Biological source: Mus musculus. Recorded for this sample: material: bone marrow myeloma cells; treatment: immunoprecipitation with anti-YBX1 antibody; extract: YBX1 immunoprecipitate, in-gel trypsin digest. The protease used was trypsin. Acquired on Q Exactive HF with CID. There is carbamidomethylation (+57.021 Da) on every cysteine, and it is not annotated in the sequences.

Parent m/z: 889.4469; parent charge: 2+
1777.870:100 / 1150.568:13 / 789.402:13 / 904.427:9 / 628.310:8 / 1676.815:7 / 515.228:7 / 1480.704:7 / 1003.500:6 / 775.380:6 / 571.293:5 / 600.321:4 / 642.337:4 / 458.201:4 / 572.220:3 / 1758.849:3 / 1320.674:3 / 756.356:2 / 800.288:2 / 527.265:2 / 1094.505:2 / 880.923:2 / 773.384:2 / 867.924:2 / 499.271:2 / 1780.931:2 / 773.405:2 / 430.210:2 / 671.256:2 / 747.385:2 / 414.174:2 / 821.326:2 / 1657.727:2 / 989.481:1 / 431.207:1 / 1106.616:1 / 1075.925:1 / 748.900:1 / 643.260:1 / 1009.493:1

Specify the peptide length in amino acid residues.
The peptide is 16 residues long.

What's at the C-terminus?
R = arginine.

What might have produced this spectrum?
TPVCGIFVDFATASHR
Confidence in the match: 0.99
Close rivals: none found

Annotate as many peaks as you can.
y5 at 571.293 | y6 at 642.337 | y7 at 789.402 | y8 at 904.427 | y9 at 1003.500 | y10 at 1150.568 | y12 at 1320.674 | y13 at 1480.704 | y15 at 1676.815 | b4 at 458.201 | b5 at 515.228 | b6 at 628.310 | b7 at 775.380 | b9 at 989.481 | a4 at 430.210 | a6 at 600.321 | a7 at 747.385 | p-NH3 2+ at 880.923 | p at 1777.870 | int PVCGI at 527.265

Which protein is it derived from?
Cytoplasmic dynein 2 intermediate chain 1 (Dync2i1, Q8C761), residues 404 to 419.

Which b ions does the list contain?
b4, b5, b6, b7 and b9.

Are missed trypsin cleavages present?
It has none.

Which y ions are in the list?
y5, y6, y7, y8, y9, y10, y12, y13 and y15.